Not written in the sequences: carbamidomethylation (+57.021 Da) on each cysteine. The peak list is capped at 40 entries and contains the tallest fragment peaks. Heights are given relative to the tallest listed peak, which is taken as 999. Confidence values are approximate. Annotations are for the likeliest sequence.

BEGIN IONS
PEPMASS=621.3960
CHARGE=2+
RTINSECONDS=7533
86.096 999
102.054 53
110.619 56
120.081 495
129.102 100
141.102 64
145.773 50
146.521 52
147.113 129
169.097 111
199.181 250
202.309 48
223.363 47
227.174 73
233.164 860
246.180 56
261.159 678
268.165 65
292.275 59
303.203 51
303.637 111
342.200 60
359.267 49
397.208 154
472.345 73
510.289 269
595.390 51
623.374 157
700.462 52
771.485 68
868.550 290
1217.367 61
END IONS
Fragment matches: {"147.113": "y1", "246.180": "y2", "359.267": "y3", "472.345": "y4", "700.462": "y6", "771.485": "y7", "868.550": "y8", "261.159": "b2", "129.102": "y1-H2O", "233.164": "a2", "141.102": "PA-CO internal", "169.097": "PA internal", "199.181": "LI-CO internal", "227.174": "LI internal", "268.165": "PAV internal", "342.200": "VEL internal", "397.208": "PAVE internal", "510.289": "PAVEL internal", "623.374": "PAVELI internal", "86.096": "immonium L/I", "102.054": "immonium E", "120.081": "immonium F"}
Candidate: FLIPAVELIVK (confidence 0.99)
Precursor mass error: -1.6 ppm
Share of listed intensity explained: 90%
Species: Homo sapiens
Observed mass: 1240.777 Da
Cleavage: one end was not made by the enzyme
Stretches of unproven order: F1-L2, V6-E7

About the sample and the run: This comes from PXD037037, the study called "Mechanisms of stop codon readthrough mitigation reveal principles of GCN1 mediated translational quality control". Species listed for the study: Caenorhabditis elegans and Homo sapiens. The digesting enzyme was trypsin. Acquisition: HCD on Q Exactive HF.